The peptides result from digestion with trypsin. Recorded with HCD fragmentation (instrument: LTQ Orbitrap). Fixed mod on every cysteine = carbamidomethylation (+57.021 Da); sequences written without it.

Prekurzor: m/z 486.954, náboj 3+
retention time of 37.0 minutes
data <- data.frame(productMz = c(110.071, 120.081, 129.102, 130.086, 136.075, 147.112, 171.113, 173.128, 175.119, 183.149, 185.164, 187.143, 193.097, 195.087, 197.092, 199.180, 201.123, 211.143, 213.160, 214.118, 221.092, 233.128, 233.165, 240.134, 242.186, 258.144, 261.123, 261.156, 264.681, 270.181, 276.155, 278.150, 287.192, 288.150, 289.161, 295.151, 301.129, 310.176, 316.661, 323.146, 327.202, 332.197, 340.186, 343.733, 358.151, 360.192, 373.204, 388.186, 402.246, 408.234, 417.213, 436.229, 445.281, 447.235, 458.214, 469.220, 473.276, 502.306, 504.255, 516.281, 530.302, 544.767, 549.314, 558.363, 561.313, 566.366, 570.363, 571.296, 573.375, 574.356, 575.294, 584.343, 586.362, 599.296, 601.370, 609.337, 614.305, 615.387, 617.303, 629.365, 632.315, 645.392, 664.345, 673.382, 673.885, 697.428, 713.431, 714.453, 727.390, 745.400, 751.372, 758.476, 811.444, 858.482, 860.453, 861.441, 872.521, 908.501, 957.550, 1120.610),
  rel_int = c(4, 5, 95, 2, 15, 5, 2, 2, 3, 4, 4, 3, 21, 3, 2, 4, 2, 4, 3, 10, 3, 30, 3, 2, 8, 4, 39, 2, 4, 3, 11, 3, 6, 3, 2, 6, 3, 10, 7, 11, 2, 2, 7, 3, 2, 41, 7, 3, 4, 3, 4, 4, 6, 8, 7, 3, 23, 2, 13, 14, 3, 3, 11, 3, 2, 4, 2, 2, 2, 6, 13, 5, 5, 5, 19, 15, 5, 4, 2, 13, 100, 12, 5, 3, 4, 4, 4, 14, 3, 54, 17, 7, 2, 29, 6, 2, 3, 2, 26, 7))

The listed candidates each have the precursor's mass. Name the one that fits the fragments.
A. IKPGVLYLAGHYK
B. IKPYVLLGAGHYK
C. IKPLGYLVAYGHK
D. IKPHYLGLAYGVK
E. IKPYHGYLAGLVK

Answer: B

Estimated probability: 99%
Annotated peaks: Imm-H (110.071), y1-H2O (129.102), y1-NH3 (130.086), Imm-Y (136.075), y1 (147.112), b2 (242.186), y5++ (288.150), y2 (310.176), y6++ (316.661), GAGH internal (323.146), GHY internal (358.151), PYV internal (360.192), y7++ (373.204), y3 (447.235), PYVL internal (473.276), b4 (502.306), y4 (504.255), a5 (573.375), y5 (575.294), b5-NH3 (584.343), PYVLL internal (586.362), b5 (601.370), y11++ (609.337), y6 (632.315), y12++ (673.382), y12++ M+1 (673.885), b6-NH3 (697.428), b6 (714.453), y7 (745.400), y8 (858.482), y9 (957.550), y10 (1120.610)